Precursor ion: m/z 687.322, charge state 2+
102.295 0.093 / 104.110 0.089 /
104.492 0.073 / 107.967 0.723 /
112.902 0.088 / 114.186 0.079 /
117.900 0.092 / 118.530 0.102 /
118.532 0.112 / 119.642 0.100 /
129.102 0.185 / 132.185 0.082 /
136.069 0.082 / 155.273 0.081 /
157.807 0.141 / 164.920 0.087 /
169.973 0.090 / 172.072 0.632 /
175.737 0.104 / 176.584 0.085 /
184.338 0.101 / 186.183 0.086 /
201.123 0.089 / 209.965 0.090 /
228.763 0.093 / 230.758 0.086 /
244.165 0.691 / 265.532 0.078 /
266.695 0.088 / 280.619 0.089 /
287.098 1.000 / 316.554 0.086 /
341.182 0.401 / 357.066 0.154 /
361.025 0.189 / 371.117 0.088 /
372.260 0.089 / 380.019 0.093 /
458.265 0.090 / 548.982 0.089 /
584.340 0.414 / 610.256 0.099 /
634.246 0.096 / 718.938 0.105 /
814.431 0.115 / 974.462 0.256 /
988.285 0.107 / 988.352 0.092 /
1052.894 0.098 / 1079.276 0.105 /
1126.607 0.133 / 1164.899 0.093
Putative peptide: NGDIC[+57.0215]ETPDKPK [99%]
Modifications: carbamidomethylation on C5
Explained intensity: 44%
Stretches of unproven order: N1-G2, E6-T7, P8-D9, P11-K12
Fragment assignments:
y1-H2O 129.102
b2 172.072
y2 244.165
b3 287.098
internal PDK 341.182
y3 372.260
y5 584.340
y7 814.431
y8 974.462

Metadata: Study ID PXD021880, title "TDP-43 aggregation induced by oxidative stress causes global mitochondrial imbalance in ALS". The sample was prepared from Mus musculus. Protease used: trypsin. The instrument was Q Exactive HF. Note that fragments of known charge are reported as if singly charged.